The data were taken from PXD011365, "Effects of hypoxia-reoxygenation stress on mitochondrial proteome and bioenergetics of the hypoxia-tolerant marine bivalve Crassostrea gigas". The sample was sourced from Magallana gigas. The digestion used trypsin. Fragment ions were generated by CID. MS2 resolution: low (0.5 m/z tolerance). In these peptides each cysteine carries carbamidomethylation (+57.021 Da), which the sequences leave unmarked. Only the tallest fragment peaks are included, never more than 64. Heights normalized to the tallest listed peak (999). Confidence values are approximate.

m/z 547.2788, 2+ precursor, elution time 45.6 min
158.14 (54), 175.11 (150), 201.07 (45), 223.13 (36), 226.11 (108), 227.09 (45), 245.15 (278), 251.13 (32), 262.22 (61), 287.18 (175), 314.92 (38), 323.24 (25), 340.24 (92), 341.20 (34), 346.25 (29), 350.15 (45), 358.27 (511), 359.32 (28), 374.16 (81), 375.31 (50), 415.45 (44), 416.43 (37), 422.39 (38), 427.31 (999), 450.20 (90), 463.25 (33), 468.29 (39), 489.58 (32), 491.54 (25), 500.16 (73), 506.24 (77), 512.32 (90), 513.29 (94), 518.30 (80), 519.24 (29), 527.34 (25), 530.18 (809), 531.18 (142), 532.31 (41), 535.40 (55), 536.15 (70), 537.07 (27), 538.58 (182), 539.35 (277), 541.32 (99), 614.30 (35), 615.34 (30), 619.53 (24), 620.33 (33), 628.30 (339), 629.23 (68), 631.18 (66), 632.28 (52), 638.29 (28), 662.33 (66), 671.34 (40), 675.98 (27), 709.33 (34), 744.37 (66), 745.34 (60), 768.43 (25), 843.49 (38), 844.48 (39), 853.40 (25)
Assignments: {"y5": 530.18, "y6 +T": 631.18, "y7 +I": 744.37, "y8 +V": 843.49, "b2 +SY": 251.13, "b3 +V": 350.15, "b4 +I": 463.25, "y5-18": 512.32, "y5-17": 513.29, "y6-17": 614.30, "a2": 223.13, "y5 isotope": 531.18}
Peptide matches:
  SYVITDPNGK	95%
Modifications: none | Elemental formula: C48H76N12O17 | Bond coverage: 4 of 9 | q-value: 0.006 | Measured neutral mass: 1092.543 Da | Stretches of unproven order: S1-Y2, D6-K10